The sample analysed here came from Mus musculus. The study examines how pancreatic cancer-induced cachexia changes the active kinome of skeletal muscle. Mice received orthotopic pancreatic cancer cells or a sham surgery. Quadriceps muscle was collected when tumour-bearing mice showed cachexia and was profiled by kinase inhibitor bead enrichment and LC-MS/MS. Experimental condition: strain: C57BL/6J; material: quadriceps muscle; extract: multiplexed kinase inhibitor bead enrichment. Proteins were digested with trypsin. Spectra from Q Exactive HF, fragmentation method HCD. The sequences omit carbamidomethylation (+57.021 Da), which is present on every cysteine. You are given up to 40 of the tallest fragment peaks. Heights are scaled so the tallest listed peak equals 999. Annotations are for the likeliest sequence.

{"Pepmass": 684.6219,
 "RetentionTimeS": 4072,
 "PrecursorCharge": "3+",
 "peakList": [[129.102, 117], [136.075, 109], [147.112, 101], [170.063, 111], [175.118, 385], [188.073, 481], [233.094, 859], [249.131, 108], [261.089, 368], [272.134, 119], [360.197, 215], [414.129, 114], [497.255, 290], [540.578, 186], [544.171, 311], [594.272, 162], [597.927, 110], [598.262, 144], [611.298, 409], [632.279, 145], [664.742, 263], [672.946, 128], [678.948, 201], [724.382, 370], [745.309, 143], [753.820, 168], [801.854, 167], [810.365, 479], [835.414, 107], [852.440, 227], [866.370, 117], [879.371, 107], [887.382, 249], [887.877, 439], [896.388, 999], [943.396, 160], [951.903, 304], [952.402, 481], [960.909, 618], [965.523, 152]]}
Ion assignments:
m/z 175.118: y1 +R
m/z 360.197: y3 +AN
m/z 497.255: y4 +H
m/z 249.131: y4^2+
m/z 611.298: y5 +N
m/z 724.382: y6 +L
m/z 852.440: y7 +Q
m/z 965.523: y8 +I
m/z 753.820: y12^2+
m/z 810.365: y13^2+ +L
m/z 896.388: y15^2+ +GD
m/z 597.927: y15^3+
m/z 960.909: y16^2+ +E
m/z 261.089: b2 +ME
m/z 272.134: y2-17
m/z 594.272: y5-17
m/z 835.414: y7-17
m/z 745.309: y12-17^2+
m/z 801.854: y13-17^2+
m/z 887.382: y15-18^2+
m/z 887.877: y15-17^2+
m/z 951.903: y16-18^2+
m/z 952.402: y16-17^2+
m/z 233.094: a2
m/z 678.948: prec-17^3+
m/z 598.262: y15^3+ M+1
Rank 1: MEGDLNEMEIQLNHANR with a calcium ion in place of two protons (+37.947 Da); the site is not settled (90%)
Observed mass: 2050.844 Da